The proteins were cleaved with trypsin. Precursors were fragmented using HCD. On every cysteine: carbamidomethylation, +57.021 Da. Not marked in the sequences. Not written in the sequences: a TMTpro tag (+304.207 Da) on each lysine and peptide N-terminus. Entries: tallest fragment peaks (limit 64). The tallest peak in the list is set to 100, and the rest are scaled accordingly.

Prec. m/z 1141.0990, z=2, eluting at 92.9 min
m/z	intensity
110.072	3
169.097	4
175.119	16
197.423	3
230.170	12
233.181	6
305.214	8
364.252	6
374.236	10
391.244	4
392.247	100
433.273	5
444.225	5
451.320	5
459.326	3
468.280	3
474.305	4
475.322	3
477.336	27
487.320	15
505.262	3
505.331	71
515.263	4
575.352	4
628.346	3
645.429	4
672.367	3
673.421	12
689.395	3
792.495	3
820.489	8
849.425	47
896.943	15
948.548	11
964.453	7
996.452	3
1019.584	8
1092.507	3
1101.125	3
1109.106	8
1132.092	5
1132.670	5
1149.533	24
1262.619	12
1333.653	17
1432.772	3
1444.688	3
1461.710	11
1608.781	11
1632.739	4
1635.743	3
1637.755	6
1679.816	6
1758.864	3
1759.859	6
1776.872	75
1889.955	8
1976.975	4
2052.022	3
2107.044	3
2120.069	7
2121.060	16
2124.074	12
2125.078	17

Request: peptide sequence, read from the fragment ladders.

Precursor m/z 1141.0990 at 2+ works out to 2280.183 Da neutral mass.

For the y series, read from the C-terminus and start from water plus a proton (19.018):
y1 175.119: +156.101 = R
y? 474.305: +299.186 = residues left unassigned
y? 575.352: +101.047 = T
y? 689.395: +114.043 = N
y? 849.425: +160.030 = C(+57.02)
y? 964.453: +115.028 = D
y? 1092.507: +128.054 = Q
y? 1149.533: +57.026 = G
y? 1262.619: +113.086 = L/I
y? 1333.653: +71.034 = A
y? 1461.710: +128.057 = Q
y? 1608.781: +147.071 = F
y? 1679.816: +71.035 = A
y? 1776.872: +97.056 = P
y? 1889.955: +113.083 = L/I
Step from the last y ion to MH+: 391.24 = S with the terminal +304.21

b ions read from the N-terminal end; the starting point is a proton (1.007):
b1 392.247: +391.240 = S with the terminal +304.21
b2 505.331: +113.084 = L/I
b4 673.421: +168.090 = possibly A + P (order not shown)
b5 820.489: +147.068 = F
b6 948.548: +128.059 = Q
b7 1019.584: +71.036 = A
b8 1132.670: +113.086 = L/I
b? 1432.772: +300.102 = residues left unassigned

Together the steps give SLPAFQALGQDCNT[gap 299.186]R, with each open stretch written as its mass. I and L are not distinguished.

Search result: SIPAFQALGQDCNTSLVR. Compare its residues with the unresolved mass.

The gap of 299.186 is SLV, calculated 299.185.
The whole peptide comes to 2280.186 Da, against 2280.183 measured.

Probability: 0.99
Peak annotations:
  175.119 y1
  474.305 y4
  575.352 y5
  689.395 y6
  849.425 y7
  964.453 y8
  1092.507 y9
  1149.533 y10
  1262.619 y11
  1333.653 y12
  1461.710 y13
  1608.781 y14
  1679.816 y15
  1776.872 y16
  1889.955 y17
  392.247 b1
  505.331 b2
  673.421 b4
  820.489 b5
  948.548 b6
  1019.584 b7
  1132.670 b8
  1432.772 b11
  672.367 y6-NH3
  1444.688 y13-NH3
  1758.864 y16-H2O
  1759.859 y16-NH3
  487.320 b2-H2O
  364.252 a1
  477.336 a2
  645.429 a4
  792.495 a5
  1132.092 precursor-H2O^2
  169.097 PA internal
  444.225 PAFQ internal
  515.263 PAFQA internal
  628.346 PAFQAL internal
  305.214 cleaved tag